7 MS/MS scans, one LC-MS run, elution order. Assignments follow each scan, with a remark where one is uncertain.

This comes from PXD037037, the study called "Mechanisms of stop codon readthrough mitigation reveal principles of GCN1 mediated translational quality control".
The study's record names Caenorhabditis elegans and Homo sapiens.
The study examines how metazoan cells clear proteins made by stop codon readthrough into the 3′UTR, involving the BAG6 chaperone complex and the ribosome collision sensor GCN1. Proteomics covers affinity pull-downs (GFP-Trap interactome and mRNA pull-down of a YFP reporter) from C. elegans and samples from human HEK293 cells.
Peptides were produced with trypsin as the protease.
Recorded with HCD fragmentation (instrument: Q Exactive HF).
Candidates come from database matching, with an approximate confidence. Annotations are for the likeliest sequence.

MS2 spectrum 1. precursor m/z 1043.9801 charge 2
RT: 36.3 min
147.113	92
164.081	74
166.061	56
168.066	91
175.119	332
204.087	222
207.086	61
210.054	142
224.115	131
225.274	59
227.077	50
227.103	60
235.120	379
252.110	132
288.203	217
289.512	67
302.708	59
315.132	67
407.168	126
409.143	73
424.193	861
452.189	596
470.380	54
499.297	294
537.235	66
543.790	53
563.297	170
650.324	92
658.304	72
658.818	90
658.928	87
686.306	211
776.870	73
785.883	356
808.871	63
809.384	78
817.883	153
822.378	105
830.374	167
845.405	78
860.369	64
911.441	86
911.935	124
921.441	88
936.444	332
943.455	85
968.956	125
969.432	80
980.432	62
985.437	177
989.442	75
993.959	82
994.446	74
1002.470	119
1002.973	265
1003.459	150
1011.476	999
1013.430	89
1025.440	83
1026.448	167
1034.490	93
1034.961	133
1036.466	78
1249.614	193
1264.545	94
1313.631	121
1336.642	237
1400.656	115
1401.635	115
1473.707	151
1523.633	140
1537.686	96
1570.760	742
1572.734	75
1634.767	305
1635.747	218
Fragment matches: 175.119 -> y1; 288.203 -> y2; 563.297 -> y4; 822.378 -> y7; 985.437 -> y8; 1313.631 -> y11; 1400.656 -> y12; 1537.686 -> y13; 1634.767 -> y14; 817.883 -> y14++; 315.132 -> b3; 452.189 -> b4; 686.306 -> b6; 860.369 -> b8; 1523.633 -> b14; 499.297 -> y4-CH4SO; 921.441 -> y8-CH4SO; 1249.614 -> y11-CH4SO; 1336.642 -> y12-CH4SO; 1473.707 -> y13-CH4SO; 1570.760 -> y14-CH4SO; 785.883 -> y14-CH4SO++; 808.871 -> y14-H2O++; 809.384 -> y14-NH3++; 424.193 -> a4; 658.304 -> a6; 1011.476 -> p-CH4SO++; 1034.961 -> p-NH3++; 650.324 -> internal PHSSQL
Best hit: AENHPHSSQLYGSDM(ox)QIR selected as M+1, firm, 99%
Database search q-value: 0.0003
Protein match: Growth hormone-inducible transmembrane protein (CELE_K11H12.8, P91373)
Organism: Caenorhabditis elegans
Measured neutral mass: 2085.946 Da (M+1 peak)
Stretches of unproven order: A1-N3, Q9-L10, G12-D14, M15-Q16

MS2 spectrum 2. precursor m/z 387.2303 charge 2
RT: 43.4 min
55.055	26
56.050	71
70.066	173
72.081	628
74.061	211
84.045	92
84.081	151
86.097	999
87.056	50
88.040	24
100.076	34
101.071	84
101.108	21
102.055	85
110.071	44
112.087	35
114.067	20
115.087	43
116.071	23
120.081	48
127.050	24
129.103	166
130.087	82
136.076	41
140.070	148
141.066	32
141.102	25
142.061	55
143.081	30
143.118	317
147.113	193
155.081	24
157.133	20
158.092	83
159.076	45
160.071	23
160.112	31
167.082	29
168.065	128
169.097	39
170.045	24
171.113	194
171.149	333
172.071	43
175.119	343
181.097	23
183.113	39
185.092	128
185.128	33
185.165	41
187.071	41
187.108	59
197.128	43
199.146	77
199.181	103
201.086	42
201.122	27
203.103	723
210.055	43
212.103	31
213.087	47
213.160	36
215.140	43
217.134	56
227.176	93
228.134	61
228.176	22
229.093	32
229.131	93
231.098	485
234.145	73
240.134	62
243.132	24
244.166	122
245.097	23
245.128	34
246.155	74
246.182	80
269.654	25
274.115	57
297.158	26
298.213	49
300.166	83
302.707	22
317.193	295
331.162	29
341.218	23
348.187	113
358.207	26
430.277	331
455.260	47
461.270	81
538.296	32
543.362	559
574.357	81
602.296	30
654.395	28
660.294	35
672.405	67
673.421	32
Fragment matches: 175.119 -> y1; 246.155 -> y2; 317.193 -> y3; 430.277 -> y4; 543.362 -> y5; 672.405 -> y6; 231.098 -> b2; 158.092 -> y1-NH3; 229.131 -> y2-NH3; 300.166 -> y3-NH3; 654.395 -> y6-H2O; 213.087 -> b2-H2O; 74.061 -> a1; 203.103 -> a2; 115.087 -> internal AA-CO; 143.081 -> internal AA; 157.133 -> internal LA-CO; 185.128 -> internal LA; 199.181 -> internal LL-CO; 215.140 -> internal EL-CO; 227.176 -> internal LL; 243.132 -> internal EL; 298.213 -> internal LLA; 84.045 -> imm E-H2O; 86.097 -> imm L/I; 102.055 -> imm E; 112.087 -> imm R-NH3
Best hit: TELLAAR, firm, 99%
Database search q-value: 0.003
Measured neutral mass: 772.446 Da
Stretches of unproven order: none

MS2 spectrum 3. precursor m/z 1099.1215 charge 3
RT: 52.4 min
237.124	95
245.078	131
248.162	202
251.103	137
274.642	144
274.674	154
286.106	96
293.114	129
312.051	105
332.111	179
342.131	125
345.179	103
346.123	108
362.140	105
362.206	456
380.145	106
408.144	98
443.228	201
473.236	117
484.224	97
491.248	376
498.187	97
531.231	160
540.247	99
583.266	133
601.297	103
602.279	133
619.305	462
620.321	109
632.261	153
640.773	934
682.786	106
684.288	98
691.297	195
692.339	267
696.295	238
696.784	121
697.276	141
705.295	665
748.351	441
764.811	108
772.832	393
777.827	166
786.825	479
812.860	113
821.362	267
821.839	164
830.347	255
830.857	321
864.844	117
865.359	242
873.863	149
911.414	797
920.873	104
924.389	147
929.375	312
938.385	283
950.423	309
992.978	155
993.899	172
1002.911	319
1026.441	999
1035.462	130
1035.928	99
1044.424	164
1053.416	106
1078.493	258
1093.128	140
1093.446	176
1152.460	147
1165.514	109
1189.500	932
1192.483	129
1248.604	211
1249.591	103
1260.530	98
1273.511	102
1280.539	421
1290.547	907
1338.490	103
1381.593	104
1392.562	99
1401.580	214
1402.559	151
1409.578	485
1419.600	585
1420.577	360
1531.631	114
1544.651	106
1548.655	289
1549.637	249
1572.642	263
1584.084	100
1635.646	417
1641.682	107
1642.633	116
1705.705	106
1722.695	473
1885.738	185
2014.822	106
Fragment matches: 248.162 -> y2; 362.206 -> y3; 491.248 -> y4; 619.305 -> y5; 748.351 -> y6; 911.414 -> y7; 1026.441 -> y8; 1189.500 -> y9; 1290.547 -> y10; 1419.600 -> y11; 1548.655 -> y12; 1635.646 -> y13; 1722.695 -> y14; 1885.738 -> y15; 2014.822 -> y16; 692.339 -> b5; 950.423 -> b7; 1078.493 -> b8; 1165.514 -> b9; 583.266 -> b9++; 1280.539 -> b10; 640.773 -> b10++; 1409.578 -> b11; 705.295 -> b11++; 1572.642 -> b12; 786.825 -> b12++; 830.347 -> b13++; 873.863 -> b14++; 938.385 -> b15++; 1002.911 -> b16++; 1053.416 -> b17++; 1192.483 -> b19++; 1402.559 -> b22++; 345.179 -> y3-NH3; 473.236 -> y4-H2O; 237.124 -> y4-H2O++; 601.297 -> y5-H2O; 602.279 -> y5-NH3; 1273.511 -> y10-NH3; 1401.580 -> y11-H2O; 1531.631 -> y12-NH3; 531.231 -> b8-NH3++; 632.261 -> b10-NH3++; 1392.562 -> b11-NH3; 696.295 -> b11-H2O++; 696.784 -> b11-NH3++; 777.827 -> b12-H2O++; 1641.682 -> b13-H2O; 1642.633 -> b13-NH3; 821.839 -> b13-NH3++; 864.844 -> b14-H2O++; 865.359 -> b14-NH3++; 929.375 -> b15-H2O++; 993.899 -> b16-H2O++; 1044.424 -> b17-H2O++; 1381.593 -> a11; 1544.651 -> a12; 1093.128 -> p-NH3+++; 245.078 -> internal DE; 251.103 -> internal YS; 293.114 -> internal YE; 332.111 -> internal SDE; 346.123 -> internal SEE; 380.145 -> internal EYS; 408.144 -> internal DEY
Best hit: KYERDEEQSDEYSSEETYDYEQENTK selected as M+1, firm, 99%
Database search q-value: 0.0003
Protein match: Vitellogenin-2 (vit-2, P05690)
Organism: Caenorhabditis elegans
Measured neutral mass: 3294.343 Da (M+1 peak)
Stretches of unproven order: K1-D5, T25-K26

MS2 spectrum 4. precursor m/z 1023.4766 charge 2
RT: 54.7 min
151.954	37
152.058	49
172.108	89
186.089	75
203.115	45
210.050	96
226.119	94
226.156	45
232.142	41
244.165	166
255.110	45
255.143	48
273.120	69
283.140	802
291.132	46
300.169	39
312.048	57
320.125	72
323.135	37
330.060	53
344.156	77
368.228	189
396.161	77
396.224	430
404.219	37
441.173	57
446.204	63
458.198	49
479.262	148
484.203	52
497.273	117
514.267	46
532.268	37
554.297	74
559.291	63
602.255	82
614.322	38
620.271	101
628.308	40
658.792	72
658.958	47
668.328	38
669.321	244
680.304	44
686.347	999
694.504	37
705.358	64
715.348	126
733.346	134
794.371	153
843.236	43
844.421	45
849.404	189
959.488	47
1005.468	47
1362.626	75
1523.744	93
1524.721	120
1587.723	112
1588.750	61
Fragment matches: 244.165 -> y2; 614.322 -> y5; 844.421 -> y7; 1362.626 -> y11; 1587.723 -> y13; 794.371 -> y13++; 273.120 -> b3; 344.156 -> b4; 458.198 -> b5; 226.156 -> y2-H2O; 255.110 -> b3-H2O; 441.173 -> b5-NH3
Best hit: GTNANPQEELM(ox)ETNQQPK selected as M+1, fair, 75%; alternatively something unlisted, speculative, 25%
Measured neutral mass: 2044.939 Da (M+1 peak)

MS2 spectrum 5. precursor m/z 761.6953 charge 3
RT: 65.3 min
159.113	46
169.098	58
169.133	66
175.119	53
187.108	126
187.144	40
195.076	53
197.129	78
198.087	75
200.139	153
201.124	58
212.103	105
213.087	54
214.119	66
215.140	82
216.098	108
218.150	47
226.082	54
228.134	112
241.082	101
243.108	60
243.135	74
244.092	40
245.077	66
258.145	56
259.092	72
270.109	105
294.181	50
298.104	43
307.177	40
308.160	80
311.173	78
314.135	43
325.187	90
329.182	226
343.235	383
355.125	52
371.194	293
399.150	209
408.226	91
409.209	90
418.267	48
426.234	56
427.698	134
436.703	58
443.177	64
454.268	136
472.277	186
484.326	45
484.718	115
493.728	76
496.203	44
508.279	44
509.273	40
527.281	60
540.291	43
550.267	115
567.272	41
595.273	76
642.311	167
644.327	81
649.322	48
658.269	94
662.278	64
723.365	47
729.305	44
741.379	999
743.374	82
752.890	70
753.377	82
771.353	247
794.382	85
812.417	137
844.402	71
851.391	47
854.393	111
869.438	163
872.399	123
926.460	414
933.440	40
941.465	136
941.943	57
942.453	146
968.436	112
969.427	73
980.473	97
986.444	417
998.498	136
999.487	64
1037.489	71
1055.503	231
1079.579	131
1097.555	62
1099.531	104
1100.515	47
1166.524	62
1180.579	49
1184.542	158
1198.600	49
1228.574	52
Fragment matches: 343.235 -> y3; 472.277 -> y4; 644.327 -> y6; 741.379 -> y7; 371.194 -> y7++; 812.417 -> y8; 869.438 -> y9; 926.460 -> y10; 1055.503 -> y11; 1184.542 -> y12; 649.322 -> y13++; 258.145 -> b2; 329.182 -> b3; 426.234 -> b4; 527.281 -> b5; 642.311 -> b6; 771.353 -> b7; 872.399 -> b8; 436.703 -> b8++; 986.444 -> b9; 493.728 -> b9++; 1099.531 -> b10; 550.267 -> b10++; 1228.574 -> b11; 454.268 -> y4-H2O; 723.365 -> y7-H2O; 1037.489 -> y11-H2O; 1166.524 -> y12-H2O; 311.173 -> b3-H2O; 408.226 -> b4-H2O; 409.209 -> b4-NH3; 509.273 -> b5-H2O; 854.393 -> b8-H2O; 427.698 -> b8-H2O++; 968.436 -> b9-H2O; 969.427 -> b9-NH3; 484.718 -> b9-H2O++; 159.113 -> a1; 844.402 -> a8; 169.098 -> internal AP; 169.133 -> internal PV-CO; 197.129 -> internal PV; 198.087 -> internal TN-H2O; 200.139 -> internal NI-CO; 215.140 -> internal IE-CO; 216.098 -> internal TN; 226.082 -> internal EGG-H2O; 228.134 -> internal NI; 241.082 -> internal EE-H2O; 243.135 -> internal IE; 244.092 -> internal EGG; 245.077 -> internal DE; 259.092 -> internal EE; 270.109 -> internal PGD; 314.135 -> internal PTD; 399.150 -> internal PGDE; 443.177 -> internal PTDE; 496.203 -> internal PGDEP; 595.273 -> internal PGDEPV; 658.269 -> internal PTDETN
Best hit: K(cm)AAPTDETNIEEGGAPGDEPVK, fair, 75%; alternatively something unlisted, speculative, 25%
Measured neutral mass: 2282.064 Da

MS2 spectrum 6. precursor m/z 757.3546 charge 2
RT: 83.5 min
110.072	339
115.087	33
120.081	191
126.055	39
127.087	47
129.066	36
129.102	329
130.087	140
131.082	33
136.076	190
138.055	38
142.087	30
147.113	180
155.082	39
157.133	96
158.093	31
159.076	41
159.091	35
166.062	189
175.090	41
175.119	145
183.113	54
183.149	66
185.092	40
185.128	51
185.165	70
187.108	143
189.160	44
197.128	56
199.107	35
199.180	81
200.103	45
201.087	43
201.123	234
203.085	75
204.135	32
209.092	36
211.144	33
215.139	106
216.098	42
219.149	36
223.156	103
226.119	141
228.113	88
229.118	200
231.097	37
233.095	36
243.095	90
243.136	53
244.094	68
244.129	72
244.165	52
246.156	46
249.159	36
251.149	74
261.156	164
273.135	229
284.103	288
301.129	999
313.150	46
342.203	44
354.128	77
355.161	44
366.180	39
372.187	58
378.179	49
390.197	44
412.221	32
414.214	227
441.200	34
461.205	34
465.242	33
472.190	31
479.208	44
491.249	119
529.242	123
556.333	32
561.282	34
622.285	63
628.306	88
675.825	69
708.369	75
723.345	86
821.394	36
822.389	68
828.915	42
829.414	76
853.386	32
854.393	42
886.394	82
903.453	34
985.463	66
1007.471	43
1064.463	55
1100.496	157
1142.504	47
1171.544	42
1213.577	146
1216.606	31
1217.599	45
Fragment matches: 147.113 -> y1; 261.156 -> y2; 390.197 -> y3; 491.249 -> y4; 622.285 -> y5; 723.345 -> y6; 886.394 -> y7; 985.463 -> y8; 1100.496 -> y9; 1213.577 -> y10; 675.825 -> y11++; 301.129 -> b2; 414.214 -> b3; 529.242 -> b4; 628.306 -> b5; 129.102 -> y1-H2O; 130.087 -> y1-NH3; 244.129 -> y2-NH3; 372.187 -> y3-H2O; 273.135 -> a2; 201.123 -> internal ID-CO; 216.098 -> internal EN-CO; 223.156 -> internal HI-CO; 229.118 -> internal ID; 231.097 -> internal TE; 233.095 -> internal TM; 244.094 -> internal EN; 251.149 -> internal HI; 366.180 -> internal HID; 465.242 -> internal HIDV; 110.072 -> imm H; 136.076 -> imm Y
Best hit: YHIDVYTMTENK, firm, 99%
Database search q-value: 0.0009
Protein match: Proteasome subunit beta (pbs-1, Q966I8)
Organism: Caenorhabditis elegans
Measured neutral mass: 1512.695 Da
Stretches of unproven order: none

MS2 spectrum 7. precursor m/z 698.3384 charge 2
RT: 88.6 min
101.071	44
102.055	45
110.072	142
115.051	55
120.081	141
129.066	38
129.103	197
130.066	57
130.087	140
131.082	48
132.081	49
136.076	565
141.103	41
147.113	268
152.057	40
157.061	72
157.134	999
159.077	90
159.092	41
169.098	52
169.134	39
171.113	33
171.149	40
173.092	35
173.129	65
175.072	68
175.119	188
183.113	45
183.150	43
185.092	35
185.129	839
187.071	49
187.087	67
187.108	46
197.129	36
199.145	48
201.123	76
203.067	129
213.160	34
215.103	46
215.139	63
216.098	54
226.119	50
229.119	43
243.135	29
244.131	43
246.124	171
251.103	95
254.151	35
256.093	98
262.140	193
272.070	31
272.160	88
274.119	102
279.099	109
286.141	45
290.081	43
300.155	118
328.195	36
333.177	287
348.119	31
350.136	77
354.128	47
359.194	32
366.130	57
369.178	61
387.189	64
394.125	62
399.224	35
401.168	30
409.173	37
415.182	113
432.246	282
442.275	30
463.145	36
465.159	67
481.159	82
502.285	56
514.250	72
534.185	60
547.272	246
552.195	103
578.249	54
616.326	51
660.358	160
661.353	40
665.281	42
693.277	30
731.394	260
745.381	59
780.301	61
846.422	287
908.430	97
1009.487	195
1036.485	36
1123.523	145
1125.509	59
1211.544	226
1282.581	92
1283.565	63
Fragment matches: 147.113 -> y1; 262.140 -> y2; 333.177 -> y3; 432.246 -> y4; 547.272 -> y5; 660.358 -> y6; 731.394 -> y7; 846.422 -> y8; 1009.487 -> y9; 1211.544 -> y11; 1282.581 -> y12; 185.129 -> b2; 272.160 -> b3; 387.189 -> b4; 665.281 -> b6; 129.103 -> y1-H2O; 130.087 -> y1-NH3; 244.131 -> y2-H2O; 254.151 -> b3-H2O; 369.178 -> b4-H2O; 157.134 -> a2; 359.194 -> a4; 131.082 -> internal AS-CO; 159.077 -> internal AS; 171.113 -> internal VA; 175.072 -> internal SD-CO; 187.071 -> internal DA; 187.108 -> internal DV-CO; 201.123 -> internal LD-CO; 203.067 -> internal SD; 215.103 -> internal DV; 229.119 -> internal LD; 251.103 -> internal DY-CO; 279.099 -> internal DY; 286.141 -> internal DVA; 300.155 -> internal DAL; 348.119 -> internal SDY-H2O; 350.136 -> internal YDA; 366.130 -> internal SDY; 394.125 -> internal DYD; 399.224 -> internal ALDV; 401.168 -> internal DVAN(deam); 415.182 -> internal DALD; 465.159 -> internal DYDA; 481.159 -> internal SDYD; 136.076 -> imm Y
Best hit: LASDYDALDVAN(deam)K, firm, 99%
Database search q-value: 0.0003
Protein match: Large ribosomal subunit protein uL23B (rpl-23A.2, Q20647)
Organism: Caenorhabditis elegans
Measured neutral mass: 1394.662 Da
Stretches of unproven order: none